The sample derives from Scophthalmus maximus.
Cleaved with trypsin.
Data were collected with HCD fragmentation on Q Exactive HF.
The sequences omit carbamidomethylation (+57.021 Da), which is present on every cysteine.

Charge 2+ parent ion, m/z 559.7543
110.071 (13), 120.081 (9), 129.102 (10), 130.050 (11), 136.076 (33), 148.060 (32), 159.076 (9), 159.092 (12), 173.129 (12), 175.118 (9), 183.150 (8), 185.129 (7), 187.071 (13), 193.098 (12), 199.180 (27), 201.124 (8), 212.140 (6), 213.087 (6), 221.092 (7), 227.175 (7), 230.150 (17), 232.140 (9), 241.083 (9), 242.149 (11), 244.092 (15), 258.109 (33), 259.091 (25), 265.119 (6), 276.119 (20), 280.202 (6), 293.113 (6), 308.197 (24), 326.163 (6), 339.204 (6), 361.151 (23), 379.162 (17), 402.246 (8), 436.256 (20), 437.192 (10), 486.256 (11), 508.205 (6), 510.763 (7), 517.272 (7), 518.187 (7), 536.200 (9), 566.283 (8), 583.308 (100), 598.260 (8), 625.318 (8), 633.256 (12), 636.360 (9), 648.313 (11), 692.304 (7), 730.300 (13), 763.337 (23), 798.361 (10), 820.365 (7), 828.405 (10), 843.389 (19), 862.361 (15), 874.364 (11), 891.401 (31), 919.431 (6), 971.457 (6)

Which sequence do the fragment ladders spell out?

The precursor ion (m/z 559.7543, charge 2+) has a neutral mass of 1117.494 Da.

From the C-terminus, the y series, with water plus one proton (19.018) as its origin:
y1 148.060: +129.042 = E
y2 276.119: +128.059 = Q
y4 486.256: +210.137 = a gap that fits L/I + P (order open)
y5 583.308: +97.052 = P
Remaining mass between the last y ion and MH+: 535.19 = a gap (residues unknown)

In the b series, reading runs from the N-terminus and begins at a proton (1.007):
b(n) 187.071: +186.064 = a gap that fits W, or A + D, or E + G (order open)
b(n) 244.092: +57.021 = G
b(n) 536.200: +292.108 = a gap that fits E + Y (order open)
b(n) 633.256: +97.056 = P
b(n) 730.300: +97.044 = P
b(n) 843.389: +113.089 = L/I
b(n) 971.457: +128.068 = Q
The last b ion falls 129.03 short of MH+ minus water, which corresponds to E

These singly charged ions give only part of the sequence: {186.064}G{292.108}PPLQE. Each L may be isoleucine.

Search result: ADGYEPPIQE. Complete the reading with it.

The gap of 186.064 is AD, calculated 186.064.
The gap of 292.108 is YE, calculated 292.106.
Calculated mass 1117.493 Da; observed 1117.494 Da.

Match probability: 99%
What each peak is: y_1-H2O (130.050), imm(Y) (136.076), y_1 (148.060), a_2 (159.076), b_2 (187.071), int GY-CO (193.098), int GY (221.092), int IQ (242.149), b_3 (244.092), y_2-H2O (258.109), y_2-NH3 (259.091), int YE-CO (265.119), y_2 (276.119), int YE (293.113), int PPI (308.197), int PIQ (339.204), int PPIQ (436.256), y_4 (486.256), a_5 (508.205), b_5-H2O (518.187), b_5 (536.200), y_5-NH3 (566.283), y_5 (583.308), b_6 (633.256), b_7 (730.300), b_8 (843.389), b_9 (971.457)